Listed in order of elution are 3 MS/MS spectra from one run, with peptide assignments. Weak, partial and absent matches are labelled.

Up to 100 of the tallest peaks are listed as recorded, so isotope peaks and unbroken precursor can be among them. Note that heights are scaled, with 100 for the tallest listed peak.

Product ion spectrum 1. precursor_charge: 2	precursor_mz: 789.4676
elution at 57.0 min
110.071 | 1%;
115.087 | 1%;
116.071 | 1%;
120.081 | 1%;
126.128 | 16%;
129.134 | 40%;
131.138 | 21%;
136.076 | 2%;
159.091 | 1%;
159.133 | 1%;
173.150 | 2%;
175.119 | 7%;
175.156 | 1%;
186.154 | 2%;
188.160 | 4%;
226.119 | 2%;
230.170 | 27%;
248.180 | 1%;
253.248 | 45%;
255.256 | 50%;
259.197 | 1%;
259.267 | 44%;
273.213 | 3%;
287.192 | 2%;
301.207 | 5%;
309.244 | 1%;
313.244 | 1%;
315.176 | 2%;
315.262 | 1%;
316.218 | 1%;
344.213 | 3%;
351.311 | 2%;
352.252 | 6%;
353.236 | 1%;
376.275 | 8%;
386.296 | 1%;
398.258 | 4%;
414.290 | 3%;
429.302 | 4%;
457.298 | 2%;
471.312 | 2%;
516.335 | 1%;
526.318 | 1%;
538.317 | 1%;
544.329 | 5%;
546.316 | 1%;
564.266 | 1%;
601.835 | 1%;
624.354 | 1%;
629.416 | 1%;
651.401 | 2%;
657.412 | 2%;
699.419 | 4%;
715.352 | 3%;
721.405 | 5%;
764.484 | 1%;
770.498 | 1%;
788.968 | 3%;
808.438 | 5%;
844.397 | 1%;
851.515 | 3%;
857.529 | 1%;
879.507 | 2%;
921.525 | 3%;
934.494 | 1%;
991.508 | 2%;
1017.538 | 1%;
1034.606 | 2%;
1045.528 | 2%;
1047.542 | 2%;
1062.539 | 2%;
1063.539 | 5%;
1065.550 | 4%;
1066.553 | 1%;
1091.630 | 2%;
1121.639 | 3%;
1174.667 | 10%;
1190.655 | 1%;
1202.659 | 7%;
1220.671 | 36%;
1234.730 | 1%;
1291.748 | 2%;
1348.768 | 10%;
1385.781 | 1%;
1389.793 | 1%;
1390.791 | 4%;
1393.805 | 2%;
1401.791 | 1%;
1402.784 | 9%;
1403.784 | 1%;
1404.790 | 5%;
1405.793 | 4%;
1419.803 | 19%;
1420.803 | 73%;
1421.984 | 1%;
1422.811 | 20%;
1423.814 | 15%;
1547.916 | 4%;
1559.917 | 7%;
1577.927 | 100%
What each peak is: y1+ = 376.275; y3+ = 624.354; y4+ = 721.405; y5+ = 808.438; y6+ = 921.525; y7+ = 1034.606; y8+ = 1121.639; y9+ = 1234.730; y10+ = 1291.748; b1+ = 287.192; b2+ = 344.213; b3+ = 457.298; b4+ = 544.329; b5+ = 657.412; b6+ = 770.498; b7+ = 857.529; b10+ = 1202.659; b4-H2O+ = 526.318; a1+ = 259.197; a2+ = 316.218; a3+ = 429.302; a4+ = 516.335; a5+ = 629.416; a10+ = 1174.667; p+ = 1577.927; cleaved tag = 230.170; tag reporter = 126.128; tag reporter = 129.134; tag reporter = 131.138
Likeliest peptide: (+229.16)-GGLSIISPPEK(+229.16) + a sodium ion in place of a proton (+21.982 Da) (site open)
Posterior probability: 0.40

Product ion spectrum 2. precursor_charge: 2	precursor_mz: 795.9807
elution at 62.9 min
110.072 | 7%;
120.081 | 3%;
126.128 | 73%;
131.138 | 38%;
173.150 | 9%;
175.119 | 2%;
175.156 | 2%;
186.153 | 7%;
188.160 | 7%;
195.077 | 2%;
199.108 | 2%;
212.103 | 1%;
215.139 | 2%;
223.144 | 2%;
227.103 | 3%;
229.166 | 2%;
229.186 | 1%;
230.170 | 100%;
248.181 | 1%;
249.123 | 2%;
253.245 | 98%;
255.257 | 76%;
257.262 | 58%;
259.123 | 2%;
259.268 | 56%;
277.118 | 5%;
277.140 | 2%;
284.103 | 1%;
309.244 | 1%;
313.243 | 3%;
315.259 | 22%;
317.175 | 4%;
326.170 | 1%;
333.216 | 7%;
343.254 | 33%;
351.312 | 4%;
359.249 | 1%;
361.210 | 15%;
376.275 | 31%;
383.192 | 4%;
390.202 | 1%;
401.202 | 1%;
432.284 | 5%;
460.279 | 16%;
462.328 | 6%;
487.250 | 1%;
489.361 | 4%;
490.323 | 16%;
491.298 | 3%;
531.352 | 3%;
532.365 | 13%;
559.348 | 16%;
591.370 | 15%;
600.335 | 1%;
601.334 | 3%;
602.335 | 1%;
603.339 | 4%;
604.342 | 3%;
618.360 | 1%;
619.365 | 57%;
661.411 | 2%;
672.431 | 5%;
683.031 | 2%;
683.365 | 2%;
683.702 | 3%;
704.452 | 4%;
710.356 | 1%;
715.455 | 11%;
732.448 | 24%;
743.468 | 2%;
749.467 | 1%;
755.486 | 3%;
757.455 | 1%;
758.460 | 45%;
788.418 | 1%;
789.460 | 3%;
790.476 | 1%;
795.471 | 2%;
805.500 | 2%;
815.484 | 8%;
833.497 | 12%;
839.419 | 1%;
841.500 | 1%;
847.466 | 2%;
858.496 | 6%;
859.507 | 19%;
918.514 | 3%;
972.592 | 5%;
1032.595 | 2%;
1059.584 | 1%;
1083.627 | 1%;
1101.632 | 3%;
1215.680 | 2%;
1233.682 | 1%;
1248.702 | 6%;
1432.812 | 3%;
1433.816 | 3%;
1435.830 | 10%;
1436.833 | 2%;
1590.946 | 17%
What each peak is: y1+ = 376.275; y2+ = 491.298; y3+ = 619.365; y4+ = 732.448; y5+ = 847.466; y6+ = 918.514; b1+ = 361.210; b2+ = 460.279; b3+ = 559.348; b4+ = 672.431; b5+ = 743.468; b6+ = 858.496; y1-NH3+ = 359.249; a1+ = 333.216; a2+ = 432.284; a3+ = 531.352; p++ = 795.471; cleaved tag = 230.170; tag reporter = 126.128; tag reporter = 131.138; b6+ iso1 = 859.507
Likeliest peptide: (+229.16)-MVVIADIQDK(+229.16) as its M+1 isotope
Posterior probability: 0.90

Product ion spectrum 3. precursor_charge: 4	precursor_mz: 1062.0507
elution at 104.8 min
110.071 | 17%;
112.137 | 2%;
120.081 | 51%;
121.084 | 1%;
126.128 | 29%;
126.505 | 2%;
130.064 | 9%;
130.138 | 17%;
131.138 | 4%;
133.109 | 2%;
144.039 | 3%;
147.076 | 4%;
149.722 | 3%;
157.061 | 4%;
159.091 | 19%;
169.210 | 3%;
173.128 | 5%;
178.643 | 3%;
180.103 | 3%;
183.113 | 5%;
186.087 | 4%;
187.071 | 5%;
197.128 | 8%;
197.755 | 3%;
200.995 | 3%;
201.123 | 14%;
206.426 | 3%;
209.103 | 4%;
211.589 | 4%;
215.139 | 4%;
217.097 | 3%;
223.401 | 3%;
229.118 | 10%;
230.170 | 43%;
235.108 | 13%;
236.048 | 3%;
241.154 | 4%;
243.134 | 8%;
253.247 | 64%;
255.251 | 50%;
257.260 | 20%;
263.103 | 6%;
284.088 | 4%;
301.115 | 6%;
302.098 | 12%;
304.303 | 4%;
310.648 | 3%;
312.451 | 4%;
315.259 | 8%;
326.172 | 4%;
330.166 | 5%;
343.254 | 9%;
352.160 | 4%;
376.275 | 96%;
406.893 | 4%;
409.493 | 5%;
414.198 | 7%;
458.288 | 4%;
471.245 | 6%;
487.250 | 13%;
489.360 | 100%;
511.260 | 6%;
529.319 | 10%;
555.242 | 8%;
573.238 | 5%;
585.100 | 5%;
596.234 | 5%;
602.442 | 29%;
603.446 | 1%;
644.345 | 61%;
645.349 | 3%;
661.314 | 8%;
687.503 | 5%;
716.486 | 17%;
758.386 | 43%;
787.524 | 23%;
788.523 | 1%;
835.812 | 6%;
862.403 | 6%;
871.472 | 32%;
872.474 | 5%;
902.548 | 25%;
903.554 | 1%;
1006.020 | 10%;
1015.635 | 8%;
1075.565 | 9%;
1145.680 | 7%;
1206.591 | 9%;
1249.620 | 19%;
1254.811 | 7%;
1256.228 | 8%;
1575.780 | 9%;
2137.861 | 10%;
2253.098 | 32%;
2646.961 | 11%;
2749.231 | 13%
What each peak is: y1+ = 376.275; y2+ = 489.360; y3+ = 602.442; y4+ = 716.486; y5+ = 787.524; y6+ = 902.548; y7+ = 1015.635; b1+ = 343.254; b3+ = 529.319; b4+ = 644.345; b5+ = 758.386; b6+ = 871.472; b8+ = 1075.565; b10+ = 1249.620; b19+ = 2253.098; a1+ = 315.259; internal SL-CO = 173.128; internal SL-H2O = 183.113; internal AN = 186.087; internal GE = 187.071; internal SL = 201.123; internal AH = 209.103; internal LE-CO = 215.139; internal FS-H2O = 217.097; internal ID = 229.118; internal FS = 235.108; internal LE = 243.134; internal DF = 263.103; internal GEN(+0.98)-H2O = 284.088; internal DAN = 301.115; internal GEN(+0.98) = 302.098; internal PID = 326.172; internal SLE = 330.166; internal HVD = 352.160; internal IDAN = 414.198; internal LEID = 471.245; imm(H) = 110.071; imm(F) = 120.081; imm(W) = 159.091; cleaved tag = 230.170; tag reporter = 126.128; tag reporter = 130.138; tag reporter = 131.138; imm(F) iso1 = 121.084; y3+ iso1 = 603.446; b4+ iso1 = 645.349; y5+ iso1 = 788.523; b6+ iso1 = 872.474; y6+ iso1 = 903.554
Likeliest peptide: (+229.16)-LGEN(+0.98)NLFGSSPIDQAHVDQWIDFSSLEIDANLLK(+229.16)
Posterior probability: 0.90

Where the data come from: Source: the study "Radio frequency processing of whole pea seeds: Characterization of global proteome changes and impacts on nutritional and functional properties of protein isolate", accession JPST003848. The origin of the sample is Lathyrus oleraceus subsp. oleraceus. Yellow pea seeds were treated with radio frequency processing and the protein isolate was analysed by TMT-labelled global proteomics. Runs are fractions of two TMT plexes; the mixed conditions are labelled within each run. The sample: material: seed protein isolate. The digesting enzyme was trypsin. Measured on Q Exactive.